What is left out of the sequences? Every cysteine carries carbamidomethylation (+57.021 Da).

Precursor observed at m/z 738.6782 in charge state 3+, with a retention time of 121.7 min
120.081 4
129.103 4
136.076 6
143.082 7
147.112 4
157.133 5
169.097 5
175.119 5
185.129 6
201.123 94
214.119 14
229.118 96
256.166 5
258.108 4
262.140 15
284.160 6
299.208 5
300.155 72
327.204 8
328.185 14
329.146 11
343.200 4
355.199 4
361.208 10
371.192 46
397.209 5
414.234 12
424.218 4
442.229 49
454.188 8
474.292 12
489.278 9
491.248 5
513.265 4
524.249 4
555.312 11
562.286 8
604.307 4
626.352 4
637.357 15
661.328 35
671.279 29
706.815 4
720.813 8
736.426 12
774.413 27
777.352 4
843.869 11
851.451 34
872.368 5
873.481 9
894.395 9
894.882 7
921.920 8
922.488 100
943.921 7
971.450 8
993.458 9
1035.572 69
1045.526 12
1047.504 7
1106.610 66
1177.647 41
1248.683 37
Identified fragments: y1 (175.119), a2 (201.123), b2 (229.118), b3 (328.185), y4 (489.278), y5 (604.307), y6 (661.328), b12 2+ (671.279), b13 2+ (720.813), y7 (774.413), b14 2+ (777.352), y8 (873.481), y17 2+ (943.921), y18 2+ (993.458), y10 (1045.526)
Best hit: VEVMTPEDHMGDVIGDLNSR (prob. 90%)
Modified residues: none
Molecular formula: C91H148N26O34S2
Mass error: +1.6 ppm
From protein: Elongation factor G, chloroplastic (CHLRE_02g076250v5, A0A2K3E076)
Location: 686-705
Organism: Chlamydomonas reinhardtii
Precursor neutral mass: 2213.013 Da
Stretches of unproven order: V1-E2, M4-M10, G11-D12, L17-S19
Looks chimeric with: DIAAAIADVYLVDK, 2+, precursor 738.90. Ions: y1 (147.112), y2 (262.140), b3 (300.155), y3 (361.208), b4 (371.192), b5 (442.229), y4 (474.292), b6 (555.312), b7 (626.352), y5 (637.357), y6 (736.426), y7 (851.451), y8 (922.488), y9 (1035.572), y10 (1106.610), y11 (1177.647), y12 (1248.683)

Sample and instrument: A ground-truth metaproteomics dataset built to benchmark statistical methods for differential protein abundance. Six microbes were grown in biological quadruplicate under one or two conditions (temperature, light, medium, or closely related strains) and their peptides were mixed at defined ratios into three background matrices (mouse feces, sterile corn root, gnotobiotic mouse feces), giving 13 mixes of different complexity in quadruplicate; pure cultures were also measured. Peptides were produced with trypsin as the protease. Instrument = Orbitrap Exploris 480; fragmentation = HCD.